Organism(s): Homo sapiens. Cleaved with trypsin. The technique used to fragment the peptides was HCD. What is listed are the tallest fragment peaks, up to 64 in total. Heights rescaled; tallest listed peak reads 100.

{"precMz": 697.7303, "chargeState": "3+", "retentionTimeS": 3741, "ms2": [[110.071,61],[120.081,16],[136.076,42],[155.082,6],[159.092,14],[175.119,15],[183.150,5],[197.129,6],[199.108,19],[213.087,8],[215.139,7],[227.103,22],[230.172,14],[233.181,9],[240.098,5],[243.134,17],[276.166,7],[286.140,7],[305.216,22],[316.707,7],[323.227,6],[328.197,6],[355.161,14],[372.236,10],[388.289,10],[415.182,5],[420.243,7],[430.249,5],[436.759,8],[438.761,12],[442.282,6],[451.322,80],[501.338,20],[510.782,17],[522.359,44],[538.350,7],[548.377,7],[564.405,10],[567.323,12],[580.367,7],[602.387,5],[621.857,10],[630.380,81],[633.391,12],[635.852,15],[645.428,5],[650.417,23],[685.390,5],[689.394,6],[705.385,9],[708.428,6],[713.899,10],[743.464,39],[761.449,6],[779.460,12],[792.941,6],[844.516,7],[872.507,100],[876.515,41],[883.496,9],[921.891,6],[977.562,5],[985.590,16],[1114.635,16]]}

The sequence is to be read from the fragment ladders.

Neutral precursor mass: 2090.169 Da, from m/z 697.7303 at charge 3+.

Reading the y ions from the C-terminus, with water plus a proton (19.018) as the start:
y1 451.322: +432.304 = K(+304.21)
y2 522.359: +71.037 = A
y3 650.417: +128.058 = Q
y4 779.460: +129.043 = E
y5 876.515: +97.055 = P
y6 977.562: +101.047 = T
Mass difference, last y ion to MH+: 1113.61 = a gap, left open

b ladder (N-terminus first), start = proton (1.007):
b2 501.338: +500.331 = a gap consistent with P + V, after taking off the terminal +304.21
b3 630.380: +129.042 = E
b4 743.464: +113.084 = L/I
b5 872.507: +129.043 = E
b6 985.590: +113.083 = L/I
b7 1114.635: +129.045 = E

Sequence with mass gaps: <500.331>ELELETPEQAK[+304.2071]. Any L could be I.

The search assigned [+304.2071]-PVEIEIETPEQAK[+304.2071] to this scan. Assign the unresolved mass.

The gap of 500.331 is [+304.2071]-PV, calculated 500.328.
Whole peptide: calculated 2090.176 Da, measured 2090.169.

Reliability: confident
Ion assignments: internal-TP at 199.11 | internal-EI-CO at 215.14 | internal-PE at 227.10 | internal-EI at 243.13 | tag ion at 305.22 | internal-PEQ at 355.16 | y_5-NH3^2+ at 430.25 | y_5^2+ at 438.76 | y_1 at 451.32 | b_2 at 501.34 | y_2 at 522.36 | a_3 at 602.39 | b_3 at 630.38 | y_3-NH3 at 633.39 | y_3 at 650.42 | b_4 at 743.46 | y_4-H2O at 761.45 | y_4 at 779.46 | a_5 at 844.52 | b_5 at 872.51 | y_5 at 876.52 | y_6 at 977.56 | b_6 at 985.59 | b_7 at 1114.64